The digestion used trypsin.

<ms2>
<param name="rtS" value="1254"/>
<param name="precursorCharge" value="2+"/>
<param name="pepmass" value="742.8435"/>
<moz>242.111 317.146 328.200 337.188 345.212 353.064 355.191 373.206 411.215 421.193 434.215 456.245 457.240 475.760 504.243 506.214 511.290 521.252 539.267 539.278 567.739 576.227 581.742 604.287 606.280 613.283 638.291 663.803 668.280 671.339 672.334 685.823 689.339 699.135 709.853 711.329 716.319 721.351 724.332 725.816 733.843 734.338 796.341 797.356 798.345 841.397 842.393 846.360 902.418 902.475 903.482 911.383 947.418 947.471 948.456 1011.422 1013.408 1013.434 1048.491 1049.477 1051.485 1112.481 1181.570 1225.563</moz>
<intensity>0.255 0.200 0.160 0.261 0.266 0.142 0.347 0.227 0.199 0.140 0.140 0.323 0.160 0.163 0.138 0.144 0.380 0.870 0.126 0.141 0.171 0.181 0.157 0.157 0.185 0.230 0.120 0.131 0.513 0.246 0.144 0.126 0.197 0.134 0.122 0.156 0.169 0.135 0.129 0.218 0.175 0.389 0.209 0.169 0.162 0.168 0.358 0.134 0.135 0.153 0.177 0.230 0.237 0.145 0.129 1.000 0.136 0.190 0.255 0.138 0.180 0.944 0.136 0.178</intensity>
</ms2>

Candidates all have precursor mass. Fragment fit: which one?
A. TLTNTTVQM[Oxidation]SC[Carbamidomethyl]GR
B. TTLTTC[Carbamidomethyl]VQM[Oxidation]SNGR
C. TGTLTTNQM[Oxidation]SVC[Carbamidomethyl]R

Answer: C
Matched fragment ions of the b and y series: 0 for A, 0 for B and 13 for C.

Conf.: firm, 99%
What each peak is: 1011.422 (y8), 1112.481 (y9), 521.252 (y4), 668.280 (y5), 734.338 (precursor-NH3²⁺), 355.191 (b4-H2O), 456.245 (b5-H2O), 345.212 (a4), 242.111 (b3-H2O), 671.339 (b7-H2O), 947.418 (b9-NH3), 613.283 (y10²⁺), 373.206 (b4), 796.341 (y6), 317.146 (int. TTN), 689.339 (b7), 1051.485 (b10), 1225.563 (y10), 733.843 (precursor-H2O²⁺), 604.287 (y10-H2O²⁺), 506.214 (y8²⁺), 434.215 (y3), 663.803 (y11²⁺)